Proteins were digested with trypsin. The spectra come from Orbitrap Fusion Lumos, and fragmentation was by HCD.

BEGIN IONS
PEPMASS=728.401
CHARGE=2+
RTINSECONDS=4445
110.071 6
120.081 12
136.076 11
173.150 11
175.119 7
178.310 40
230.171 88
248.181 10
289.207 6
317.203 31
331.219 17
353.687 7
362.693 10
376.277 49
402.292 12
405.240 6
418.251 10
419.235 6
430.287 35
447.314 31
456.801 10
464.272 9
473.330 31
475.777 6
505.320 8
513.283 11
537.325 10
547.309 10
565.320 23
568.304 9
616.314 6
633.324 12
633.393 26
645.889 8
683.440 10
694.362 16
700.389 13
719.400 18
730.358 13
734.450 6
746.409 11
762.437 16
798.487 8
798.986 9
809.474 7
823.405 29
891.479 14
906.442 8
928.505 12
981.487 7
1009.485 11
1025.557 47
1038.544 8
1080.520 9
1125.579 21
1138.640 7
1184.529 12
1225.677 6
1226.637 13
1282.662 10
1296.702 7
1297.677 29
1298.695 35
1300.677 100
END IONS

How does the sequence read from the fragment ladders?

The precursor has m/z 728.401 and charge 2+, which gives a neutral mass of 1454.787 Da.

y ladder, starting at 19.018 for water plus a proton, read from the C-terminus:
y1 376.277: +357.259 = K(+229.16)
y2 447.314: +71.037 = A
y3 633.393: +186.079 = W
y4 762.437: +129.044 = E
y5 891.479: +129.042 = E
y6 1038.544: +147.065 = F
y7 1125.579: +87.035 = S
The whole peptide (MH+) lies 330.22 above the last y ion, matching T with the terminal +229.16

Reading from the N-terminal end, the b series starts at a proton (1.007):
b1 331.219: +330.212 = T with the terminal +229.16
b2 418.251: +87.032 = S
b3 565.320: +147.069 = F
b4 694.362: +129.042 = E
b5 823.405: +129.043 = E
b6 1009.485: +186.080 = W
b7 1080.520: +71.035 = A
The whole peptide (MH+ - H2O) lies 357.26 above the last b ion, matching K(+229.16)

Result: [TMT6plex]-TSFEEWAK[TMT6plex], 1454.781 Da (calculated).

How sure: very strong, 99%
Explained peaks: 230.171 (tag ion) | 376.277 (y(1)+) | 430.287 (y(2)-NH3+) | 447.314 (y(2)+) | 823.405 (b(5)+) | 633.393 (y(3)+) | 565.320 (b(3)+) | 1125.579 (y(7)+) | 719.400 (precursor-H2O++) | 331.219 (b(1)+) | 762.437 (y(4)+) | 694.362 (b(4)+) | 891.479 (y(5)+) | 120.081 (imm F) | 1009.485 (b(6)+) | 537.325 (a(3)+) | 418.251 (b(2)+) | 547.309 (b(3)-H2O+) | 1080.520 (b(7)+) | 1038.544 (y(6)+) | 981.487 (a(6)+)